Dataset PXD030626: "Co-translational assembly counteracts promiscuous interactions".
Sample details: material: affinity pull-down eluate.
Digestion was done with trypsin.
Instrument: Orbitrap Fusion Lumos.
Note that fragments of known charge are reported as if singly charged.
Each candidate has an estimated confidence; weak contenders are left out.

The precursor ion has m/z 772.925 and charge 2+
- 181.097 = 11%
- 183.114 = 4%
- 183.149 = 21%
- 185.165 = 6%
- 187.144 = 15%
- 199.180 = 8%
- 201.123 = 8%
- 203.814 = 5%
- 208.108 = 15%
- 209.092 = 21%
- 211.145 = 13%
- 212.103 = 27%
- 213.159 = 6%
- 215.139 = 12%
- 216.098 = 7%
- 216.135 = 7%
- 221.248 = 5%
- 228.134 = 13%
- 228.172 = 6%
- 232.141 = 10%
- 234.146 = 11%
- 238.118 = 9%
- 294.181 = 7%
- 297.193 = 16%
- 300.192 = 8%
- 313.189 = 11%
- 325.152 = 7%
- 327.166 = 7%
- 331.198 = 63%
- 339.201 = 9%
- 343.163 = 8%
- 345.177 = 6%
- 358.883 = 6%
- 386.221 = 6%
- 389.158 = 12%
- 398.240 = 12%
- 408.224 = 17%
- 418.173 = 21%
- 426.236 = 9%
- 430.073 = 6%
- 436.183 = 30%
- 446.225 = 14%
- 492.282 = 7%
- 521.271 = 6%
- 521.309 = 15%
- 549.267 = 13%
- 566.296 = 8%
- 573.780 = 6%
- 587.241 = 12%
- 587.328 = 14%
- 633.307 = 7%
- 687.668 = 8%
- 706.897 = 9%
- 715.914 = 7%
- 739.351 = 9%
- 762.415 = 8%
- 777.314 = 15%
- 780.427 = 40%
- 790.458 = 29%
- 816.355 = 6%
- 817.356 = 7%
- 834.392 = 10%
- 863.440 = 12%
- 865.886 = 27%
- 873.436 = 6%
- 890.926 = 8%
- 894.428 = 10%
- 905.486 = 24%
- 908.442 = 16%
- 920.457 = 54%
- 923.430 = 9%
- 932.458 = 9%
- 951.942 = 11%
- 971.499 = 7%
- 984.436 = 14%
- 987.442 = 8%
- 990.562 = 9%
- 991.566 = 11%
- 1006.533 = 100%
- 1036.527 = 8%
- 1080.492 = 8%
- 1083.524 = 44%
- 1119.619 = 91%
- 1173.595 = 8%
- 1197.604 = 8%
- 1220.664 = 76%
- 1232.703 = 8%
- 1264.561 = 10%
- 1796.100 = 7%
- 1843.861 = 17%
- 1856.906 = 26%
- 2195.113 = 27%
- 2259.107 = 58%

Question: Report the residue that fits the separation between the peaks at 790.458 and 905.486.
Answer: A residue mass of 115.027, that of aspartate (D), matches the observed gap of 115.028.

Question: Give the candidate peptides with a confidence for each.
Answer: GGPLTITDANLFLGR, 99%

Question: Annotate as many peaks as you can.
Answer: 232.141: y2, 790.458: y7, 905.486: y8, 1006.533: y9, 1119.619: y10, 1220.664: y11, 212.103: b3, 426.236: b5, 706.897: y13-H2O^2, 408.224: b5-H2O, 521.309: b6-H2O, 1036.527: b11-NH3, 398.240: a5

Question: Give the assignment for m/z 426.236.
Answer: At m/z 426.236 the ion is b5, which denotes the first 5 residues (GGPLT), charge 1+.

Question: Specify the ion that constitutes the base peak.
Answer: What appears at m/z 1006.533 is y9, namely the last 9 residues (TDANLFLGR), charge 1+.

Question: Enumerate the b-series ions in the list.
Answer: b3 and b5.

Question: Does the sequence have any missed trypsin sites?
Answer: No missed sites.